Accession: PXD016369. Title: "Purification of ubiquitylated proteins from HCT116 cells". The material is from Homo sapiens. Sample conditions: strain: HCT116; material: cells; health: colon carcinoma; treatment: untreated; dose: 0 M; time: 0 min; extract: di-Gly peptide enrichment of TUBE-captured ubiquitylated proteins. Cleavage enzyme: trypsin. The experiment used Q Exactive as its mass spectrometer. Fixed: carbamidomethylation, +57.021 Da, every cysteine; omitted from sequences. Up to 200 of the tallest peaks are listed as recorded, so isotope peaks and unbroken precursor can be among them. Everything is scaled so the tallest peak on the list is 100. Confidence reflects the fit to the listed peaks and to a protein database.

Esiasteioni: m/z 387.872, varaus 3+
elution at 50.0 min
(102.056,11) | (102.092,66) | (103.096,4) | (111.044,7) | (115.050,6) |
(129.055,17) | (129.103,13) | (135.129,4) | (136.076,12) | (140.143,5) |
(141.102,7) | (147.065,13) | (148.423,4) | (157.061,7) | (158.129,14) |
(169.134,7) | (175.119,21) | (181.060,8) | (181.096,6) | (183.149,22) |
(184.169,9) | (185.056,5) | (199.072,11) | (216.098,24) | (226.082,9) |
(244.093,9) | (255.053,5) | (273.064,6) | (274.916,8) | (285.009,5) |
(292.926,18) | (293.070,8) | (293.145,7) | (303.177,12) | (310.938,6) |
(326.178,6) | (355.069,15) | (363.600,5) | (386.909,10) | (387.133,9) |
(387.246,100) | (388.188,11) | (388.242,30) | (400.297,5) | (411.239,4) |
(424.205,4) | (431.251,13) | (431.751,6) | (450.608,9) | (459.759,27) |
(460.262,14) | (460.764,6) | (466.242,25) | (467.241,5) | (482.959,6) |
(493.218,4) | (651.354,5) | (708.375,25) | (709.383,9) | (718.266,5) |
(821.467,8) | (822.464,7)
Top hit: NEPIK[GG]YQR - 0.99
Mods: a diglycine remnant of ubiquitin on K5
Calculated monoisotopic mass: 1160.5938 Da
Source protein: Probable ribosome biogenesis protein RLP24 (RSL24D1, Q9UHA3)
Measured neutral mass: 1160.594 Da
Order taken from the database: N1-E2
Peak annotations:
y6^2 459.759
y4 708.375
y3 466.242
a2 216.098
y1 175.119
y6^2 iso1 460.262
immonium Y 136.076
y2 303.177
immonium E 102.056
b2 244.093
b2-18 226.082
y4 iso1 709.383
y5 821.467
y5 iso1 822.464
y6^2 iso2 460.764
y3 iso1 467.241
y5^2 411.239